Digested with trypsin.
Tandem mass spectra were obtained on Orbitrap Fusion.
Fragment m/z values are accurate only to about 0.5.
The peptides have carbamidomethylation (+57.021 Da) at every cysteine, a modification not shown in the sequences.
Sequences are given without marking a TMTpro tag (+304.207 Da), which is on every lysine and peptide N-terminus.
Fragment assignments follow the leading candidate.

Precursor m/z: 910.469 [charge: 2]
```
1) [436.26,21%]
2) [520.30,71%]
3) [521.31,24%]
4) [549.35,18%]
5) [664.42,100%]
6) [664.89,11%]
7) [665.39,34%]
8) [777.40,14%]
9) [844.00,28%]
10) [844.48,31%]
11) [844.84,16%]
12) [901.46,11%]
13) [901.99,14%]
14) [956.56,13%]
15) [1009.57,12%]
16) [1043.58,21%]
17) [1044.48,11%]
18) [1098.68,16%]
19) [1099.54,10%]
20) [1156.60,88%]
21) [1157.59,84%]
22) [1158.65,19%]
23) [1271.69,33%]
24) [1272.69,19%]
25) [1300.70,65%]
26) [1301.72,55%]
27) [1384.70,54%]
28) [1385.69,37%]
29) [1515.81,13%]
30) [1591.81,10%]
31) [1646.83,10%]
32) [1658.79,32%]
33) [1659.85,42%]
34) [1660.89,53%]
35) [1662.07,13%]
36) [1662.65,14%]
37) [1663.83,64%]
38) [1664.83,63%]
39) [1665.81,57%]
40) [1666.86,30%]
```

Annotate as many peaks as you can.
- 520.30: y4
- 956.56: y8
- 1043.58: y9
- 1156.60: y10
- 1271.69: y11
- 1384.70: y12
- 436.26: b1
- 549.35: b2
- 664.42: b3
- 777.40: b4
- 1098.68: b7
- 1300.70: b9
- 1009.57: b6-H2O
- 901.46: p-H2O²⁺
- 1044.48: y9+i
- 1099.54: b7+i
- 1272.69: y11+i
- 1301.72: b9+i
- 1385.69: y12+i

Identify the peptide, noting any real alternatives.
MIDLSYASDTLMR, 0.99

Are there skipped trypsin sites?
Missed sites: 0.